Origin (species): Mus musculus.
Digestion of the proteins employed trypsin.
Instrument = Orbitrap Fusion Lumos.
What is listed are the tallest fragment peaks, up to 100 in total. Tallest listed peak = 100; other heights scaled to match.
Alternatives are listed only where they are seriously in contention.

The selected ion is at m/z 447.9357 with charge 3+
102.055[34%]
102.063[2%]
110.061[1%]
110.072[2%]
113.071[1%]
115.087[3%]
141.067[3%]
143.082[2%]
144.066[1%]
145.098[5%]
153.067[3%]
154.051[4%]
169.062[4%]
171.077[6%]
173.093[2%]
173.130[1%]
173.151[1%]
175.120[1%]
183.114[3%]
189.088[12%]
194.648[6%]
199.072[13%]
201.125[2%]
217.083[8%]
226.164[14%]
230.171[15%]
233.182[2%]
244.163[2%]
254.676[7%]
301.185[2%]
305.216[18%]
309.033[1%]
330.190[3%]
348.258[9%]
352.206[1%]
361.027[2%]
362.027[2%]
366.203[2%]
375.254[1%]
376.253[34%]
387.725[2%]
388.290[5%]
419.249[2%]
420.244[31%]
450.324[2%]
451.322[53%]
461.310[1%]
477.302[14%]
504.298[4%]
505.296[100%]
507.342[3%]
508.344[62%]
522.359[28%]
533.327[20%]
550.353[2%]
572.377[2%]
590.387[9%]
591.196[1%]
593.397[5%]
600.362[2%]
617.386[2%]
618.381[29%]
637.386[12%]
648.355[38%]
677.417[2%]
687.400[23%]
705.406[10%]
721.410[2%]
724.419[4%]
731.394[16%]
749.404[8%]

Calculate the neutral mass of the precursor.
The expression (m/z − 1.00728) × 3 evaluates to 1340.785 Da.

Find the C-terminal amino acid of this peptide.
That is lysine (K).

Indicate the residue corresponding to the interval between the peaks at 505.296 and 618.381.
They sit 113.085 apart, and that matches leucine or isoleucine (L/I) (residue mass 113.084).

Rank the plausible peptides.
(tmtpro)-AELSEGK(tmtpro)
Confidence in the match: 0.98

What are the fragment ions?
immonium E: 102.06
int LS-28: 173.13
int LS-18: 183.11
int SE-28: 189.09
int SE-18: 199.07
int LS: 201.13
int SE: 217.08
y1(2+): 226.16
y2(2+): 254.68
tag ion: 305.22
a1: 348.26
b1: 376.25
y1: 451.32
a2: 477.30
b2: 505.30
y2: 508.34
a3: 590.39
b3: 618.38
y3: 637.39
b4-18: 687.40
y4: 724.42